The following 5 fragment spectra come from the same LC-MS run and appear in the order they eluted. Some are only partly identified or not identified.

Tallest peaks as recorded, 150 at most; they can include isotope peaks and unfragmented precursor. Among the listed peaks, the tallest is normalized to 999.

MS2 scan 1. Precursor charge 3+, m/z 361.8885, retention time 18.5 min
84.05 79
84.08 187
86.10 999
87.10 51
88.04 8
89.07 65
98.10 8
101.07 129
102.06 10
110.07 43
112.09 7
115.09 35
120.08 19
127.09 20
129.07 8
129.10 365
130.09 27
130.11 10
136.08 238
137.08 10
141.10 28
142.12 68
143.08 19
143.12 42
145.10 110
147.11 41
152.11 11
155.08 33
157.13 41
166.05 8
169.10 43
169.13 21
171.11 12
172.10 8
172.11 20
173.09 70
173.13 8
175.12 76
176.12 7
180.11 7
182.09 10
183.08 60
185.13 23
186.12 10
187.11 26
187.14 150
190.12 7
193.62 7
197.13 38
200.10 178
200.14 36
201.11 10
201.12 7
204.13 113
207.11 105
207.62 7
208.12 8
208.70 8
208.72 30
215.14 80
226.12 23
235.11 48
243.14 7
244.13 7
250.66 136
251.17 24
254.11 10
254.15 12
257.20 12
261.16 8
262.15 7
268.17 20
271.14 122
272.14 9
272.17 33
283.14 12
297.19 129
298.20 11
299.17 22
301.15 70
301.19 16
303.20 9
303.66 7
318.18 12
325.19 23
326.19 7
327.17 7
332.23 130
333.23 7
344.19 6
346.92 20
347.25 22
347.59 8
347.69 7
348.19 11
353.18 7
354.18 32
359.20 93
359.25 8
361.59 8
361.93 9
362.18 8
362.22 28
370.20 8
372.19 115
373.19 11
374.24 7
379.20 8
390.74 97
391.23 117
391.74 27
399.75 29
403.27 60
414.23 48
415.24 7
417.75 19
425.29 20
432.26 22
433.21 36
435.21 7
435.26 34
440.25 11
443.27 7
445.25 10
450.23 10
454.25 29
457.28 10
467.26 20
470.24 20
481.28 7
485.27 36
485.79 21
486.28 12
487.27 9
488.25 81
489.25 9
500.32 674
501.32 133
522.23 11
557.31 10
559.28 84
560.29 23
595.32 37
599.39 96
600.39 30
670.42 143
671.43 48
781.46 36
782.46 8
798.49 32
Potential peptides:
  ITAQAVPAK[Carbamidomethyl]K - 0.70
Peaks accounted for: y1 (147.11), y2 (332.23), y3 (403.27), y4 (500.32), y4(2+) (250.66), y5 (599.39), y6 (670.42), y7 (798.49), y7(2+) (399.75), y8(2+) (435.26), y9(2+) (485.79), b2 (215.14), b4 (414.23), b5 (485.27), y1-H2O (129.10), y1-NH3 (130.09), y3-NH3(2+) (193.62), y7-NH3 (781.46), y7-NH3(2+) (391.23), b2-H2O (197.13), b3-H2O (268.17), b5-H2O (467.26), a2 (187.14), a5 (457.28), PA-CO internal (141.10), AV-CO internal (143.12), TA-CO internal (145.10), TA-H2O internal (155.08), PA internal (169.10), AV internal (171.11), AQ-CO internal (172.11), TA internal (173.09), AQ internal (200.10), AQA internal (271.14), TAQ-H2O internal (283.14), QAV internal (299.17), TAQ internal (301.15), TAQA internal (372.19), imm(Q-NH3) (84.05), imm(K-NH3) (84.08), imm(L/I) (86.10), imm(Q) (101.07), imm(L/I) isotope (87.10), y1-H2O isotope (130.11), AQ internal isotope (201.11), y4(2+) isotope (251.17), AQA internal isotope (272.14), y2 isotope (333.23), TAQA internal isotope (373.19), y7-NH3(2+) isotope (391.74), b4 isotope (415.24), y4 isotope (501.32), y5 isotope (600.39), y6 isotope (671.43), y7-NH3 isotope (782.46)

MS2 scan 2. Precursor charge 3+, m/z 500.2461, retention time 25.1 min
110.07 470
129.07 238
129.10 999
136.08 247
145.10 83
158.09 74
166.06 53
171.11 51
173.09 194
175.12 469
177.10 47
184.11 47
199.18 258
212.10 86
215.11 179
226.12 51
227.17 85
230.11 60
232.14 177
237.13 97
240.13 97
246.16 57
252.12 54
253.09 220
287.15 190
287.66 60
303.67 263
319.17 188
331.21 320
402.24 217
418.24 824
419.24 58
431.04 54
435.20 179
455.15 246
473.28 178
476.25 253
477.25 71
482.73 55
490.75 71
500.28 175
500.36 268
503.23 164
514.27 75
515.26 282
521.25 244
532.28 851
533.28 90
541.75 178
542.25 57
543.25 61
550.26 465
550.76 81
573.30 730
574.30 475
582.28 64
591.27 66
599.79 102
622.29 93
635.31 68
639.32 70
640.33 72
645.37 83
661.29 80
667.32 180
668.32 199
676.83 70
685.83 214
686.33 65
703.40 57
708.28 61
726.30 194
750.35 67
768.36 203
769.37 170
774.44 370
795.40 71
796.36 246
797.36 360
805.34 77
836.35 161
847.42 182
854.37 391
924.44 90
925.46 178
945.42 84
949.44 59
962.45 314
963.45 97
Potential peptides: unknown

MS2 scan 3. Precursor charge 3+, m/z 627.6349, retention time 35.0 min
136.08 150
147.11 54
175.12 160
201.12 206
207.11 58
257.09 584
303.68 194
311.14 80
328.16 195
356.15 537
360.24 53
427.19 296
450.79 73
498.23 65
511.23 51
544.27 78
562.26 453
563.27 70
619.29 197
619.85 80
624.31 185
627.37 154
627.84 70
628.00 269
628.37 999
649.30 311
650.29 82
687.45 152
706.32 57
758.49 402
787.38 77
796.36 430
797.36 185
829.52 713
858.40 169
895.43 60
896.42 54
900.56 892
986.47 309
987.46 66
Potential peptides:
  [Carbamidomethyl]-TNTHIYAQVFSPC[Carbamidomethyl]GTK - 0.50
  TNTH[Carbamidomethyl]IYAQVFSPC[Carbamidomethyl]GTK - 0.20
The doubt is over which residue is modified.
Peaks accounted for under the best match: y1 (147.11), y5 (562.26), y6 (649.30), y7 (796.36), y8 (895.43), b4 (511.23), b5 (624.31), b6 (787.38), b7 (858.40), b8 (986.47), b3-H2O (356.15), imm(Y) (136.08), y5 isotope (563.27), y7 isotope (797.36), b8 isotope (987.46)

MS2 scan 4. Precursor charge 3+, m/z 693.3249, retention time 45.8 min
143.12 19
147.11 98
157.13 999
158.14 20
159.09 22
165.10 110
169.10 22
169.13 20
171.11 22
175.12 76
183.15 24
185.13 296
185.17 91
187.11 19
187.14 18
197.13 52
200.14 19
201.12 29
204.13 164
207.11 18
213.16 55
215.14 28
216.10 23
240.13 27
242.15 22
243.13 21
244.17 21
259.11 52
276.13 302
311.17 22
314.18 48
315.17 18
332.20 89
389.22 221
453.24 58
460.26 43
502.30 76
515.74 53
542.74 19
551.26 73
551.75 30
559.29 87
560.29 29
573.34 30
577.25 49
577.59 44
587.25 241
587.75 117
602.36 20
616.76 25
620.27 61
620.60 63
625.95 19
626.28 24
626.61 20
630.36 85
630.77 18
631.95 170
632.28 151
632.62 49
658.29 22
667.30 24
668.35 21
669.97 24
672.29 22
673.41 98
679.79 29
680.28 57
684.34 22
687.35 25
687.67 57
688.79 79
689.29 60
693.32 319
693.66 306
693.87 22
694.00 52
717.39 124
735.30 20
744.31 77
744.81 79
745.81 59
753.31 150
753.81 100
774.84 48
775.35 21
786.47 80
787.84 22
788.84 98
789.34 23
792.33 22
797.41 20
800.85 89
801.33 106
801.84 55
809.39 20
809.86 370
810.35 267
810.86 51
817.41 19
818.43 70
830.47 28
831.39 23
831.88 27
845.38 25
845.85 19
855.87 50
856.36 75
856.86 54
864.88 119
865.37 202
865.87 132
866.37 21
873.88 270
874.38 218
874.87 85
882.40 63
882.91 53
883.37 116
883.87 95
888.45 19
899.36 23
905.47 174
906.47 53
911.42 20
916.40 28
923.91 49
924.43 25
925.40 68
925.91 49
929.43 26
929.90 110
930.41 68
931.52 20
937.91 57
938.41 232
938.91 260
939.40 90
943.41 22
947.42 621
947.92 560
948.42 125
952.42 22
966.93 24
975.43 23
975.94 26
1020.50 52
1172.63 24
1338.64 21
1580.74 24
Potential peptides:
  AIFQLENGFDSTSGALGQGK with a potassium ion in place of a proton (+37.956 Da); the site is not settled - 0.90
Peaks accounted for: y1 (147.11), y2 (204.13), y4 (389.22), y5 (502.30), y7 (630.36), y8 (717.39), y9 (818.43), y10 (905.47), y10(2+) (453.24), y11 (1020.50), y14 (1338.64), y15(2+) (753.31), y16(2+) (809.86), y17(2+) (873.88), y18(2+) (947.42), y18(3+) (631.95), b2 (185.13), b3 (332.20), b4 (460.26), b5 (573.34), b8 (911.42), y2-NH3 (187.11), y3-NH3 (315.17), y10-NH3 (888.45), y15-H2O(2+) (744.31), y15-NH3(2+) (744.81), y16-H2O(2+) (800.85), y16-NH3(2+) (801.33), y17-H2O(2+) (864.88), y17-NH3(2+) (865.37), y18-H2O(2+) (938.41), b3-H2O (314.18), a2 (157.13), LG-CO internal (143.12), LG internal (171.11), SGA internal (216.10), QL internal (242.15), FQ internal (276.13), a2 isotope (158.14), y18(3+) isotope (632.28), y18(3+) 2nd isotope (632.62), y15(2+) isotope (753.81), y16-NH3(2+) isotope (801.84), y16(2+) isotope (810.35), y16(2+) 2nd isotope (810.86), y17-NH3(2+) isotope (865.87), y17-NH3(2+) 2nd isotope (866.37), y17(2+) isotope (874.38), y18-H2O(2+) isotope (938.91), y18(2+) isotope (947.92), y18(2+) 2nd isotope (948.42)

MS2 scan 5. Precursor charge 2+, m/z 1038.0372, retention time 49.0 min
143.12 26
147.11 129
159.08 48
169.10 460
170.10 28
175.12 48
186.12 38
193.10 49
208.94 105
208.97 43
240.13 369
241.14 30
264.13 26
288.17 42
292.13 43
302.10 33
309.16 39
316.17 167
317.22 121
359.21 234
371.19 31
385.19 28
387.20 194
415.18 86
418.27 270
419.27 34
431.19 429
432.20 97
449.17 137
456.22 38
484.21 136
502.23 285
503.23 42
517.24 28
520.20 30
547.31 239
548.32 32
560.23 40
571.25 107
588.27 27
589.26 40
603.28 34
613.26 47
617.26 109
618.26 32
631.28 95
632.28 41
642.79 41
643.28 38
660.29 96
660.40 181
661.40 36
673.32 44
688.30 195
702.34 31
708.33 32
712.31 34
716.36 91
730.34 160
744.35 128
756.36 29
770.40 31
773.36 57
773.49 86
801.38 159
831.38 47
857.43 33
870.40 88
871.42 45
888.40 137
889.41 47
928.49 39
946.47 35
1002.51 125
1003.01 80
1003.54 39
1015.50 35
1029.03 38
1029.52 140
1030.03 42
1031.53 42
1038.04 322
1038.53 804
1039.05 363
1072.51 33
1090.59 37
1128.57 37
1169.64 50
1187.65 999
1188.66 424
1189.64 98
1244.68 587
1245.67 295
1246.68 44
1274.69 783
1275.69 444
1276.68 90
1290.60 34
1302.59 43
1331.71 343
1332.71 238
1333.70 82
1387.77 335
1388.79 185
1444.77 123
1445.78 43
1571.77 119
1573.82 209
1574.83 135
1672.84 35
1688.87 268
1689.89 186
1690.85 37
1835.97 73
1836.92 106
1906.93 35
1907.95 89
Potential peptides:
  APAFDE[Carbamidomethyl]LSPSTELLETGIK - 0.70
Peaks accounted for: y1 (147.11), y3 (317.22), y4 (418.27), y5 (547.31), y10 (1090.59), y11 (1187.65), y12 (1274.69), y13 (1387.77), y14 (1573.82), y15 (1688.87), y18(2+) (1002.51), b2 (169.10), b3 (240.13), b4 (387.20), b5 (502.23), b6 (688.30), b7 (801.38), b8 (888.40), b10 (1072.51), b12 (1302.59), y11-H2O (1169.64), b5-H2O (484.21), b8-H2O (870.40), a4 (359.21), precursor-H2O(2+) (1029.03), precursor-NH3(2+) (1029.52), precursor(2+) (1038.04), TG internal (159.08), DE[Carbamidomethyl] internal (302.10), PAF internal (316.17), DE[Carbamidomethyl]L internal (415.18), PAFD internal (431.19), FDE[Carbamidomethyl] internal (449.17), AFDE[Carbamidomethyl] internal (520.20), PAFDE[Carbamidomethyl] internal (617.26), PAFDE[Carbamidomethyl]L internal (730.34), b2 isotope (170.10), b3 isotope (241.14), y4 isotope (419.27), PAFD internal isotope (432.20), b5 isotope (503.23), y5 isotope (548.32), PAFDE[Carbamidomethyl] internal isotope (618.26), b8 isotope (889.41), y18(2+) isotope (1003.01), precursor-NH3(2+) isotope (1030.03), y11 isotope (1188.66), y12 isotope (1275.69), y14 isotope (1574.83)

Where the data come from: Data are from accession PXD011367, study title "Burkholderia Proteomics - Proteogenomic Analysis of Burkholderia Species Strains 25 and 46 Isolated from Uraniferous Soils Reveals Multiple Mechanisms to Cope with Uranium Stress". Organism: Burkholderia sp. H5.7(2011). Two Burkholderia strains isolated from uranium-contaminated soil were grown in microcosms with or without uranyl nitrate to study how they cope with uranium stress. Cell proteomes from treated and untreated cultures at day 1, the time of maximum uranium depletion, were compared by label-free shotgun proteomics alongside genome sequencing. Sample conditions: strain: SRS-46; genome: SAMN08567954; material: cells; treatment: untreated (no uranium); dose: 0 µM uranium; time: 1 day; medium: 4 M medium with 0.04% yeast extract. Proteolysis was carried out with trypsin. Measurements were performed with Q Exactive as the instrument.